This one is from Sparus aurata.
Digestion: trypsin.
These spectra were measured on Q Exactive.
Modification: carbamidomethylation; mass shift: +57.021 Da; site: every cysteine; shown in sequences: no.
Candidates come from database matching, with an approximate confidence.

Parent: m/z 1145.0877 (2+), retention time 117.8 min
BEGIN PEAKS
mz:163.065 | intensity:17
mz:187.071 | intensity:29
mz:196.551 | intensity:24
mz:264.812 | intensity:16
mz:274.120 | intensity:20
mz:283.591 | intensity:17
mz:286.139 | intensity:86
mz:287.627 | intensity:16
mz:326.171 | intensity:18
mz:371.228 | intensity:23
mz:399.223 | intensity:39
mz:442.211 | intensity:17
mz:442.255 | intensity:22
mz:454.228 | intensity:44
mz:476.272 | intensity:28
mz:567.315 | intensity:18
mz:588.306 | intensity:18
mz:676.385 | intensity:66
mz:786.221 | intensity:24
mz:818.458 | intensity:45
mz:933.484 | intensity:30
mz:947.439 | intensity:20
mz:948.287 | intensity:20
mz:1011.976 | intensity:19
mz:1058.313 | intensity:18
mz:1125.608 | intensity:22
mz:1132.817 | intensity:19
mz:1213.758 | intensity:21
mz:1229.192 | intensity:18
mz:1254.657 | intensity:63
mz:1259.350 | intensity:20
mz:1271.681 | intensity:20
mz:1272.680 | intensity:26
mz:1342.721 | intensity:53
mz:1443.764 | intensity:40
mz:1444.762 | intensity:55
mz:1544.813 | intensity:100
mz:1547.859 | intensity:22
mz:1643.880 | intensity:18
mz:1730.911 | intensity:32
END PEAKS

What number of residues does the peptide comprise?
Residues: 22.

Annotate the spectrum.
y15 at 1544.813, b3 at 286.139, y6 at 676.385, y12-NH3 at 1254.657, y14 13C at 1444.762, y13 at 1342.721, y8 at 818.458, internal QPLD at 454.228, y14 at 1443.764, b4 at 399.223, y17 at 1730.911, y9 at 933.484, b2 at 187.071, y4 at 476.272, y12 13C at 1272.680, y3-H2O at 371.228, y11-H2O at 1125.608, y12 at 1271.681, internal LC at 274.120, b9 at 947.439, internal PLD at 326.171, y16 at 1643.880

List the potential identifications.
GEVLCSVTTAQPLDAASLSELK
Match probability: 0.99

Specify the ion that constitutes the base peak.
Ion y15 is the peak at m/z 1544.813: the last 15 residues (TTAQPLDAASLSELK), charge 1+.